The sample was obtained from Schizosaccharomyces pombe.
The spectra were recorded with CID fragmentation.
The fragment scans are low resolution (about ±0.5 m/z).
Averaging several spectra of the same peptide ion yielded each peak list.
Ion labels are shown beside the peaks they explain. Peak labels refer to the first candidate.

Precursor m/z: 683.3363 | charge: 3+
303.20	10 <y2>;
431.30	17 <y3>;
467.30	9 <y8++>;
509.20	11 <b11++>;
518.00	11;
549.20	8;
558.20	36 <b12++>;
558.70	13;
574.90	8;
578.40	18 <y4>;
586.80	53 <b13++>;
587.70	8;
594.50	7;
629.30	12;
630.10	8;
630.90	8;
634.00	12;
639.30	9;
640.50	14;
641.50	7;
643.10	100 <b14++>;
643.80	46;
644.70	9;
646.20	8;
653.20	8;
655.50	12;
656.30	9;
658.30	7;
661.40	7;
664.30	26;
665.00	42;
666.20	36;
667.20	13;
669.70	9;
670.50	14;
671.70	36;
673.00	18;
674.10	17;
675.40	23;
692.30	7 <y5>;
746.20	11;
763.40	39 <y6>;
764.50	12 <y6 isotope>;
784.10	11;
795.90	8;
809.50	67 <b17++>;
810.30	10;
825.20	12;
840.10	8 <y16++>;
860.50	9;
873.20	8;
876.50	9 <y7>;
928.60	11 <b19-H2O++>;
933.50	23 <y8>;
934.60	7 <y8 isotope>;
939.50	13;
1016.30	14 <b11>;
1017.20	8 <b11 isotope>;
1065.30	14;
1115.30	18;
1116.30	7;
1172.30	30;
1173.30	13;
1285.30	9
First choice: NPTGGNAAFDAVGIANFQQR, strong
PTMs: none; Formula: C88H134N28O29; Monoisotopic mass: 2046.9872 Da; Bonds covered: 9 of 19; Organism: Schizosaccharomyces pombe; Order not shown by the fragments: N1-G4, G5-A11, Q19-R20